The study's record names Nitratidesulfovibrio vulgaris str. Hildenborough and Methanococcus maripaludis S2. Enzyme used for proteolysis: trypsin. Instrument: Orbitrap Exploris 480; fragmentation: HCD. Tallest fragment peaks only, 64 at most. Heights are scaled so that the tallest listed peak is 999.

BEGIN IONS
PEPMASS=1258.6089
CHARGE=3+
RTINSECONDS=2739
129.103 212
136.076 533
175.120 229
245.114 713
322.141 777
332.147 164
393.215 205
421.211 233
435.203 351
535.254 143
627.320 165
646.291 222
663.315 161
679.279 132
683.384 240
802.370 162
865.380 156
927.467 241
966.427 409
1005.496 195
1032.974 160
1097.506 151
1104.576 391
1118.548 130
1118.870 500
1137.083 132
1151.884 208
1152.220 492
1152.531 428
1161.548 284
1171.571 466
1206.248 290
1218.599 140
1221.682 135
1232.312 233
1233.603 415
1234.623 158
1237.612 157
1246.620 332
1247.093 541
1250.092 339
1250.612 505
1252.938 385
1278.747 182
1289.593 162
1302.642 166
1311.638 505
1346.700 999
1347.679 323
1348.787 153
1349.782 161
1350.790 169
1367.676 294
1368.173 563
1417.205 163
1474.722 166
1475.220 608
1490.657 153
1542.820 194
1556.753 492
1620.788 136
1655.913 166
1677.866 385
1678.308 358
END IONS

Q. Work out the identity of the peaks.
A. 136.076 immonium Y; 175.120 y1; 322.141 b3; 393.215 a4; 421.211 b4; 435.203 y3; 535.254 b5; 646.291 b6-17; 663.315 b6; 679.279 y5; 802.370 y13(2+); 865.380 y7; 966.427 y8; 1032.974 y18(2+); 1097.506 y19(2+); 1152.531 y20-18(2+); 1161.548 y20(2+); 1234.623 b23-17(2+); 1237.612 y22-18(2+); 1246.620 y22(2+); 1252.938 precursor-17(3+); 1302.642 b24-18(2+); 1311.638 b24(2+); 1367.676 y24(2+); 1368.173 y24(2+) 13C; 1417.205 y25(2+); 1474.722 y26(2+); 1490.657 y12

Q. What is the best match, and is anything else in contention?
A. SAYVNQYDVLEGIKEGGTFVLNSHWTSVEDMER
Est. probability: 99%